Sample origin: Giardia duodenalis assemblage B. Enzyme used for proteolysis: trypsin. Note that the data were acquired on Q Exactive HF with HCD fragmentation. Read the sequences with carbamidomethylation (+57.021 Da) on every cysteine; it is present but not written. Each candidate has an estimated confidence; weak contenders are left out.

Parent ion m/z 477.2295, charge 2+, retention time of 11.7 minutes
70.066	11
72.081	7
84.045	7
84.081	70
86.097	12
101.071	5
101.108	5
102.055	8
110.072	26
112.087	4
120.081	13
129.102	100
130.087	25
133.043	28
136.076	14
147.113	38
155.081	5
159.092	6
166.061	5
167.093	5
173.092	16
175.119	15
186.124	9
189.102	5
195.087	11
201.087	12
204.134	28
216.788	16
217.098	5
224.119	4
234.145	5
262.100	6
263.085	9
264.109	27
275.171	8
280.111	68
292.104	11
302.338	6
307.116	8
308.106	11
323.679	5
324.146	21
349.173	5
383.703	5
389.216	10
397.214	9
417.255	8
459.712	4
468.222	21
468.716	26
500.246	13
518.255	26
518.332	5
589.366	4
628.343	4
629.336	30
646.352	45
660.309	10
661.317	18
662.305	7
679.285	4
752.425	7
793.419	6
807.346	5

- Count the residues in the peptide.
  It contains 8 residues.

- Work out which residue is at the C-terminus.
  K (lysine).

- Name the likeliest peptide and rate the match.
  1) CFKENAGK 99%

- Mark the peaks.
  84.045 = imm E-H2O | 84.081 = imm K-NH3 | 101.108 = imm K | 102.055 = imm E | 120.081 = imm F | 129.102 = y1-H2O+ | 130.087 = y1-NH3+ | 133.043 = a1+ | 147.113 = y1+ | 186.124 = y2-H2O+ | 204.134 = y2+ | 275.171 = y3+ | 280.111 = a2+ | 308.106 = b2+ | 323.679 = y6++ | 389.216 = y4+ | 397.214 = y7++ | 468.222 = prec-H2O++ | 468.716 = prec-NH3++ | 500.246 = y5-H2O+ | 518.255 = y5+ | 628.343 = y6-H2O+ | 646.352 = y6+ | 679.285 = b5+ | 793.419 = y7+ | 807.346 = b7+

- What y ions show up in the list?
  y1, y2, y3, y4, y5, y6 and y7.

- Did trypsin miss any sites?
  The missed-cleavage count is 1, with no cut after K3.

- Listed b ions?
  b2, b5 and b7.